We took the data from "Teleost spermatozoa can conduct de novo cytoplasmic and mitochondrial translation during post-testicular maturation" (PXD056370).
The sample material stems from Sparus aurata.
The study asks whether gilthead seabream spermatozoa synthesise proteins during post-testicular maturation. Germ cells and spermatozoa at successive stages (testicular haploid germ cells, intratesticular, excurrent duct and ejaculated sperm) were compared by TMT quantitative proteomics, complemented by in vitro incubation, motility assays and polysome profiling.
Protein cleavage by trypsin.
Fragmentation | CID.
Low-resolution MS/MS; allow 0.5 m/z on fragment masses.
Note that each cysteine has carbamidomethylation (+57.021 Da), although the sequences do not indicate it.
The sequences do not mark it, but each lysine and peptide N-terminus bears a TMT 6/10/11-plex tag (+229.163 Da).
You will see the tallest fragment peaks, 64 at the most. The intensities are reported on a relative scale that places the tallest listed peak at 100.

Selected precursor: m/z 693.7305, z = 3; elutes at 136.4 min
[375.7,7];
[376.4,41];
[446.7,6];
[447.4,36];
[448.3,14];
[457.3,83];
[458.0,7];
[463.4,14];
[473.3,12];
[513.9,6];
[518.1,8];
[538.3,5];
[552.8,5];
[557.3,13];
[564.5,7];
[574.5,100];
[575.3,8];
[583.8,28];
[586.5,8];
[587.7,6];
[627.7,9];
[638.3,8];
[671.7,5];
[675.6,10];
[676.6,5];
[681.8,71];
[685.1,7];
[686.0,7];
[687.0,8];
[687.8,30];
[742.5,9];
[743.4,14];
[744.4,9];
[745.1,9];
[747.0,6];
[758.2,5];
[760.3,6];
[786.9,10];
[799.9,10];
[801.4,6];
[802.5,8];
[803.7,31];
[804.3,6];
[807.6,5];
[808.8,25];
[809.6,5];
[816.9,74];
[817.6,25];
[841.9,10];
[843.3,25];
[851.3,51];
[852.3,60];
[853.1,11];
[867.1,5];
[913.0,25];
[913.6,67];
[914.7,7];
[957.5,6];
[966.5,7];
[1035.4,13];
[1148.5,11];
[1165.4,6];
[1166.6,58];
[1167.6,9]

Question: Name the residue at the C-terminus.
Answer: Lysine (K).

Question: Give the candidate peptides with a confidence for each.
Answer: FEDVFVSIPQQIAK
Assignment confidence: confident

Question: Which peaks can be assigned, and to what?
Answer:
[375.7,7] ?;
[376.4,41] y1;
[446.7,6] ?;
[447.4,36] y2;
[448.3,14] y2 isotope;
[457.3,83] ?;
[458.0,7] ?;
[463.4,14] ?;
[473.3,12] ?;
[513.9,6] y7 2+;
[518.1,8] ?;
[538.3,5] ?;
[552.8,5] ?;
[557.3,13] y8 2+;
[564.5,7] ?;
[574.5,100] ?;
[575.3,8] ?;
[583.8,28] b8 2+;
[586.5,8] ?;
[587.7,6] ?;
[627.7,9] ?;
[638.3,8] ?;
[671.7,5] ?;
[675.6,10] ?;
[676.6,5] ?;
[681.8,71] ?;
[685.1,7] ?;
[686.0,7] ?;
[687.0,8] ?;
[687.8,30] precursor-H2O 3+;
[742.5,9] ?;
[743.4,14] ?;
[744.4,9] ?;
[745.1,9] ?;
[747.0,6] ?;
[758.2,5] ?;
[760.3,6] ?;
[786.9,10] ?;
[799.9,10] ?;
[801.4,6] ?;
[802.5,8] ?;
[803.7,31] ?;
[804.3,6] ?;
[807.6,5] ?;
[808.8,25] ?;
[809.6,5] ?;
[816.9,74] b12 2+;
[817.6,25] ?;
[841.9,10] ?;
[843.3,25] ?;
[851.3,51] ?;
[852.3,60] y13 2+;
[853.1,11] ?;
[867.1,5] ?;
[913.0,25] ?;
[913.6,67] y6;
[914.7,7] y6 isotope;
[957.5,6] ?;
[966.5,7] b6;
[1035.4,13] ?;
[1148.5,11] ?;
[1165.4,6] ?;
[1166.6,58] ?;
[1167.6,9] ?

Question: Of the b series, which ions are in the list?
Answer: b6, b8 and b12.